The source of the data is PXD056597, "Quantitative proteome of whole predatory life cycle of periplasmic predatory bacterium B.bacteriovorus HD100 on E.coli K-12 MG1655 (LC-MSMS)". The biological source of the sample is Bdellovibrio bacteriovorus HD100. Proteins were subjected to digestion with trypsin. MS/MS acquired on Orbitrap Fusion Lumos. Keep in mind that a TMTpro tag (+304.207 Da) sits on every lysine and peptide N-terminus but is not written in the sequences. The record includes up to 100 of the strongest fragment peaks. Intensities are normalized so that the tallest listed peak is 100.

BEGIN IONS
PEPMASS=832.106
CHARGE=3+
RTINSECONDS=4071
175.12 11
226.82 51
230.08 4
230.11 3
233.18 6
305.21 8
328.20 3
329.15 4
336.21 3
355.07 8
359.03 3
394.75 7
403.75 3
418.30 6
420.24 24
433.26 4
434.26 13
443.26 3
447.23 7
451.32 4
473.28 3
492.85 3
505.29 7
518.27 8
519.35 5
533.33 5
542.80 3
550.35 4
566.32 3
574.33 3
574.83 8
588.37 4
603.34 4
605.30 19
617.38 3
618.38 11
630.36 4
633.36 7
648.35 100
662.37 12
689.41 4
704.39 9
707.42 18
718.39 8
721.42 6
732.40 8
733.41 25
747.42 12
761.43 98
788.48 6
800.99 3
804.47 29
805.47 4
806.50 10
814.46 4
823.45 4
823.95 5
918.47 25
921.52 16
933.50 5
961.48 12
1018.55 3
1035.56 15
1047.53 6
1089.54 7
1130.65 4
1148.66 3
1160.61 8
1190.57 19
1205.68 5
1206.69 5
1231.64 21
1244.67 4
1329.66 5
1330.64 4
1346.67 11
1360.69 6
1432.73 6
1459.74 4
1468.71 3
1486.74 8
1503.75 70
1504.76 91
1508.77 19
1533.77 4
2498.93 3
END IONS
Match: LTSTVDNLGVTQENLSAANSR - very strong
Modifications: only the fixed ones | Chemical formula: C97[13C]7H177N29[15N]2O39 | Cleavages seen: 16 of 20 | From protein: Flagellin (hag, Q6MI33) | Species: Bdellovibrio bacteriovorus | Measured neutral mass: 2493.296 Da | Order taken from the database: S3-T4, E13-N14, A18-S20
Matched peaks: 175.12 (y1), 230.11 (internal SAA), 305.21 (intact tag), 329.15 (internal VDN), 418.30 (b1), 447.23 (y4), 518.27 (y5), 519.35 (b2), 588.37 (b3-H2O), 605.30 (y6), 689.41 (b4-H2O), 707.42 (b4), 718.39 (y7), 788.48 (b5-H2O), 806.50 (b5), 921.52 (b6), 961.48 (y9), 1018.55 (b7-NH3), 1035.56 (b7), 1089.54 (y10), 1130.65 (b8-H2O), 1148.66 (b8), 1190.57 (y11), 1205.68 (b9), 1206.69 (b9 isotope), 1329.66 (y13-NH3), 1346.67 (y13), 1459.74 (y14)
Probably mixed in: EALEWGTTGAGLR, 2+, precursor 832.95. Ions: 473.28 (y5), 505.29 (b2), 574.33 (y6), 618.38 (b3), 732.40 (y8), 747.42 (b4), 933.50 (b5), 1047.53 (y10), 1160.61 (y11)